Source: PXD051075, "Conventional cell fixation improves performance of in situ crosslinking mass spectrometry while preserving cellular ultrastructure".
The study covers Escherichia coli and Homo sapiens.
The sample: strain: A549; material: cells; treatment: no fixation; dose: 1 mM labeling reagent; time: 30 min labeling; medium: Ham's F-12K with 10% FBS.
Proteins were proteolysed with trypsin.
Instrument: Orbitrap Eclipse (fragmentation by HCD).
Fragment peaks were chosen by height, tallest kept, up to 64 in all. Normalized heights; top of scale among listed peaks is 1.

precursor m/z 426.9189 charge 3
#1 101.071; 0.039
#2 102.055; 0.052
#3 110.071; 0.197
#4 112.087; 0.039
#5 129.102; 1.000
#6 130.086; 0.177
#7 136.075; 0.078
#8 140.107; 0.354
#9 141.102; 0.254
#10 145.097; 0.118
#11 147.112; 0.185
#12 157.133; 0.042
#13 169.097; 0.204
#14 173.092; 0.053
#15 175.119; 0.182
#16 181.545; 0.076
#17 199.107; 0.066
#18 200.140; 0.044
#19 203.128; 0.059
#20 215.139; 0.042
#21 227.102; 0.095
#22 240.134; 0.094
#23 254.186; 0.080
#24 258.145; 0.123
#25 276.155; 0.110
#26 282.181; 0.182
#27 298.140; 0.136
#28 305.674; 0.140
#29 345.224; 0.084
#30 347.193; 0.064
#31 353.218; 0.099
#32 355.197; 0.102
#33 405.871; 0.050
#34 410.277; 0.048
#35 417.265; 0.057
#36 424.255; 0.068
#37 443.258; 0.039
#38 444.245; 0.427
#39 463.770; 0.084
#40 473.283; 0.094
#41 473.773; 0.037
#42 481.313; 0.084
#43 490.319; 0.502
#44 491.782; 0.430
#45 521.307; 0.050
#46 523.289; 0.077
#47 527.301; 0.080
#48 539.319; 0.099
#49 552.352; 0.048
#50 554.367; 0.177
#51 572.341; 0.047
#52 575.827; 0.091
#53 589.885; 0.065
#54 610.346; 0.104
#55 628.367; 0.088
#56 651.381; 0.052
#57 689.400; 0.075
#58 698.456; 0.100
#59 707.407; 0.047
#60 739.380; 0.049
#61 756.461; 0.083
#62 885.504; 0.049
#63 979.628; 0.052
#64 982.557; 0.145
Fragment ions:
147.112 y1
276.155 y2
347.193 y3
444.245 y4
572.341 y5
756.461 y6
885.504 y7
443.258 y7^2
982.557 y8
491.782 y8^2
527.301 y9^2
575.827 y10^2
523.289 b5
707.407 b6
129.102 y1-18
130.086 y1-17
258.145 y2-18
689.400 b6-18
298.140 APE internal
410.277 K(+56.03)KP internal
481.313 K(+56.03)KPA internal
539.319 PEK(+56.03)K internal
102.055 imm. E
Putative IDs:
* KPAPEK(+56.03)KPAEK (0.60)
* KPAPEKK(+56.03)PAEK (0.30)
From protein: Large ribosomal subunit protein uL4 (RPL4, P36578)
Organism: Homo sapiens